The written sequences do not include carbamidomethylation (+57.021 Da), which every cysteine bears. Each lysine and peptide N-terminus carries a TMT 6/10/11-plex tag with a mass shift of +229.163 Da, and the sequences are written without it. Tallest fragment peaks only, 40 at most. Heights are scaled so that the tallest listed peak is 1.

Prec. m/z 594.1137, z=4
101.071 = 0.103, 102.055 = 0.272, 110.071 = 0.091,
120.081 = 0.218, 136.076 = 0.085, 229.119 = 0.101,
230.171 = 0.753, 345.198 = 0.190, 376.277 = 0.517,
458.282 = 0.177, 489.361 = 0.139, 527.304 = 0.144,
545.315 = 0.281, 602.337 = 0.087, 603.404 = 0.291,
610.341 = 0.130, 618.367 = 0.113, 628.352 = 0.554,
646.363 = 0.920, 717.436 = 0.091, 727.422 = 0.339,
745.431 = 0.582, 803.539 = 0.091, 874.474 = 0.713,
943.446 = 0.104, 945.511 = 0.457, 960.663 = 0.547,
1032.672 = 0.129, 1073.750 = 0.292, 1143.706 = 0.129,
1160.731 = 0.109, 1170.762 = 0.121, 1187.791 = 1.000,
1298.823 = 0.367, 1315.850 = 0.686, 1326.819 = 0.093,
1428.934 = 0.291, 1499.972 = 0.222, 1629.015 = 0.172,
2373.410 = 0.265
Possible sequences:
  DLSTVEALQNLKNLK - high
Mods: only the fixed ones | Molecular formula: C97[13C]12H188N23[15N]3O31 | Calculated monoisotopic mass: 2372.4247 Da | Precursor mass error: +0.4 ppm | Backbone bonds with an ion: 14 of 14 | Precursor neutral mass: 2372.426 Da | Residues the ladder does not order: none
Fragment assignments: 101.071 imm. Q, 102.055 imm. E, 229.119 internal VE, 230.171 whole tag, 345.198 b(1), 376.277 y(1), 458.282 b(2), 489.361 y(2), 527.304 b(3)-18, 545.315 b(3), 603.404 y(3), 618.367 a(4), 628.352 b(4)-18, 646.363 b(4), 717.436 a(5), 727.422 b(5)-18, 745.431 b(5), 874.474 b(6), 945.511 b(7), 960.663 y(4), 1073.750 y(5), 1170.762 y(6)-17, 1187.791 y(6), 1298.823 y(7)-17, 1315.850 y(7), 1428.934 y(8), 1499.972 y(9), 1629.015 y(10)

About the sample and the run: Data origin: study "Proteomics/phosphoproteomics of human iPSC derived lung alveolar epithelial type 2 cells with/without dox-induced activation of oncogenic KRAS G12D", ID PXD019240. Taxonomy: Homo sapiens. Recorded for this sample: strain: iPSC line with NKX2-1 GFP and SFTPC tdTomato reporters; material: iPSC-derived alveolar epithelial type 2 cells; genotype: doxycycline-inducible KRAS G12D in AAVS1; extract: whole proteome; tmt mix: doxycycline vs vehicle. The proteins underwent trypsin digestion. Spectra from Q Exactive HF-X. The peak lists were processed by MaxQuant, which moves fragments of known charge to their 1+ m/z.